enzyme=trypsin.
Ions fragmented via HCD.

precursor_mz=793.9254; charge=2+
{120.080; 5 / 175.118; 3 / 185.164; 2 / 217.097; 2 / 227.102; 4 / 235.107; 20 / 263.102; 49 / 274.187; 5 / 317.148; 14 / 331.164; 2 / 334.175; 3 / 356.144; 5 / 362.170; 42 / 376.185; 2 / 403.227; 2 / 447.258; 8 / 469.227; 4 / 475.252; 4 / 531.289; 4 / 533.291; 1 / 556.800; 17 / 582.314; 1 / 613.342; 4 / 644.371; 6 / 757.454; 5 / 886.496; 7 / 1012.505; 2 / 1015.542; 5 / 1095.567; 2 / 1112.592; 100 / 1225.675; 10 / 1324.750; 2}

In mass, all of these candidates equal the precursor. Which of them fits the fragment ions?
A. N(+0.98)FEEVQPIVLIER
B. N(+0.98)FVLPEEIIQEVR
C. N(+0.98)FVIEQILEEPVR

B; N(+0.98)FVLPEEIIQEVR.

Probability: 99%
Fragment assignments: y9 at 1112.592; b2 at 263.102; b3 at 362.170; a2 at 235.107; y9(2+) at 556.800; y10 at 1225.675; a4 at 447.258; y7 at 886.496; y5 at 644.371; y8 at 1015.542; y6 at 757.454; y2 at 274.187; F immonium at 120.080; internal PEE at 356.144; y10(2+) at 613.342; b4 at 475.252; y4 at 531.289; internal LPEE at 469.227; internal PE at 227.102; y1 at 175.118; a3 at 334.175; y3 at 403.227; y11 at 1324.750; y9-NH3 at 1095.567; internal PEEII at 582.314